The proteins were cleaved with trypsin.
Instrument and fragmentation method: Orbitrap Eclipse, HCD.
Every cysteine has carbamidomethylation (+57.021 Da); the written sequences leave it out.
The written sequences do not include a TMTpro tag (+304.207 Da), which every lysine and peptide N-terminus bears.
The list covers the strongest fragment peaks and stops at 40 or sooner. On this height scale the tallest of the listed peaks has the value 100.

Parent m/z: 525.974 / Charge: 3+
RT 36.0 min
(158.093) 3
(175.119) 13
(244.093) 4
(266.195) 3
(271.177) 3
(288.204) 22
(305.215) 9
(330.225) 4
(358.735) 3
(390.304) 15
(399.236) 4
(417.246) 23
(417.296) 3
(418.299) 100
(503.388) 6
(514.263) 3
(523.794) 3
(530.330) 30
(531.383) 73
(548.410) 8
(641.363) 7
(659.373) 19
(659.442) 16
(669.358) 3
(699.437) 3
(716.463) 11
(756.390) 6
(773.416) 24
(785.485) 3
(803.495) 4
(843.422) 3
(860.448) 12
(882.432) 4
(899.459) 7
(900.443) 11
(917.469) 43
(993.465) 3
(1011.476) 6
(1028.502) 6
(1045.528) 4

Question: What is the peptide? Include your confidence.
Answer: LLQGSNEIELR - near certain

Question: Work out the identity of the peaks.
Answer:
y1-NH3	158.093
y1	175.119
NE internal	244.093
y2-NH3	271.177
y2	288.204
whole tag	305.215
a1	390.304
y3-H2O	399.236
y3	417.246
b1	418.299
a2	503.388
y9-H2O 2+	514.263
y4	530.330
b2	531.383
y5-H2O	641.363
y5	659.373
b3	659.442
b4-NH3	699.437
b4	716.463
y6-NH3	756.390
y6	773.416
b5-H2O	785.485
b5	803.495
y7-NH3	843.422
y7	860.448
y8-H2O	899.459
y8-NH3	900.443
y8	917.469
y9-NH3	1028.502
y9	1045.528

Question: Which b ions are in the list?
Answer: b1, b2, b3, b4 and b5.